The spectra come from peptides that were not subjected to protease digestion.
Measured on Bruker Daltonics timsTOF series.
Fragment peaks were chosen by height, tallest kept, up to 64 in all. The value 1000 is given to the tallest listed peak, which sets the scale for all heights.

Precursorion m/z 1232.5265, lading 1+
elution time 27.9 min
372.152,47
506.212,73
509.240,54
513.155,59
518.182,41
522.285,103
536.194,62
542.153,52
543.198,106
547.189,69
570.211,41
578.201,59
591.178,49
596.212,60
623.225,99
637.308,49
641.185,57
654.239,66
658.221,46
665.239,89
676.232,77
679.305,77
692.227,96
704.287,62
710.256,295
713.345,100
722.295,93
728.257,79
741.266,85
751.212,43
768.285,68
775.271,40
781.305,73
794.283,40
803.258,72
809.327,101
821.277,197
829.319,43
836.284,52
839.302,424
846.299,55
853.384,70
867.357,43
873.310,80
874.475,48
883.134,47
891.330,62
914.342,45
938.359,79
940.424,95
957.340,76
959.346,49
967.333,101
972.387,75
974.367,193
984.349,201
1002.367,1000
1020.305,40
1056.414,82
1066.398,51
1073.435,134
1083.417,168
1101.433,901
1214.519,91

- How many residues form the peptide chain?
  10 residues.

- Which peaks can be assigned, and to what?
  522.285 → y4
536.194 → internal EDQY
578.201 → b5-H2O
596.212 → b5
637.308 → y5
821.277 → b7-H2O
839.302 → b7
853.384 → y7
940.424 → y8
974.367 → a8
984.349 → b8-H2O
1002.367 → b8
1073.435 → a9
1083.417 → b9-H2O
1101.433 → b9
1214.519 → precursor-H2O

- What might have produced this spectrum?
  YESSEDQYVL
Conf.: firm, 99%

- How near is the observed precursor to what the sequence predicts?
  Error in ppm: -4.3 (calculated m/z 1232.5317).

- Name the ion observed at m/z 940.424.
  Peak at m/z 940.424, assigned y8: the last 8 residues (SSEDQYVL), charge 1+.

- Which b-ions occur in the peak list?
  b5, b7, b8 and b9.